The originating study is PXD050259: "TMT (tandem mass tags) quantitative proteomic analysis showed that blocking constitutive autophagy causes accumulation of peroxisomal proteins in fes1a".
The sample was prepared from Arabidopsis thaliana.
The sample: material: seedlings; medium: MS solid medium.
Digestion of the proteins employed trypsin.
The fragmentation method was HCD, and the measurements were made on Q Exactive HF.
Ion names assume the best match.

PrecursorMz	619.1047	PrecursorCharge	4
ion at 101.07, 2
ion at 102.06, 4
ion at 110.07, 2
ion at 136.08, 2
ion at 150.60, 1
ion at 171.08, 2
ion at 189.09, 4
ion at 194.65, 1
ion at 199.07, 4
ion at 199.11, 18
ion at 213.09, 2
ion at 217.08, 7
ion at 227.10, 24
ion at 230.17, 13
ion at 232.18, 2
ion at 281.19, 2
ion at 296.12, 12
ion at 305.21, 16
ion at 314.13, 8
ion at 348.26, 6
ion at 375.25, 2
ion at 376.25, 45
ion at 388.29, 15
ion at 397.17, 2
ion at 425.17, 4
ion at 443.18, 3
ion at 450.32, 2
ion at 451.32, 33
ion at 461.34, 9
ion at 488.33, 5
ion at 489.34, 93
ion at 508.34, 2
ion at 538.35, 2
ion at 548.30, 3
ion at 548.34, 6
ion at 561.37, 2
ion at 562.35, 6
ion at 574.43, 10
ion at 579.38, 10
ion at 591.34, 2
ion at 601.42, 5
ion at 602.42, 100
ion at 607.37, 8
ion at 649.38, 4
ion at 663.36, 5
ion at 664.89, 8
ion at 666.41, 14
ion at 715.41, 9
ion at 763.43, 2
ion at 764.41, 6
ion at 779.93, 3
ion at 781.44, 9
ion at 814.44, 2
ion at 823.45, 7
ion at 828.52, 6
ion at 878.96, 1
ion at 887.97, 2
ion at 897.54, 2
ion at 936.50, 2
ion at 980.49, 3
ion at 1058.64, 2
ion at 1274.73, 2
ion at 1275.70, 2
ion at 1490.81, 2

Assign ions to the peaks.
602.42 = b3, 489.34 = b2, 376.25 = b1, 451.32 = y1, 227.10 = internal PE, 199.11 = internal PE-CO, 305.21 = cleaved tag, 666.41 = y3, 296.12 = internal PES-H2O, 574.43 = a3, 579.38 = y2, 781.44 = y4, 715.41 = y7(2+), 461.34 = a2, 314.13 = internal PES, 607.37 = y5(2+), 664.89 = y6(2+), 823.45 = y9(2+), 217.08 = internal ES, 828.52 = b5, 548.34 = internal DK[+304.2071], 562.35 = y2-NH3, 764.41 = y4-NH3, 348.26 = a1, 663.36 = internal DK[+304.2071]D, 189.09 = internal ES-CO, 199.07 = internal ES-H2O, 102.06 = immonium E, 649.38 = y3-NH3, 443.18 = internal PESE, 779.93 = y8(2+), 763.43 = y4-H2O, 814.44 = y9-H2O(2+), 897.54 = b6-H2O, 936.50 = y11(2+), 561.37 = y2-H2O, 887.97 = y10(2+), 101.07 = immonium Q, 878.96 = y10-H2O(2+)

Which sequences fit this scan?
[+304.2071]-ALLPESETDK[+304.2071]DSQK[+304.2071]
Conf.: near certain

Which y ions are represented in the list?
y1, y2, y3, y4, y5, y6, y7, y8, y9, y10 and y11.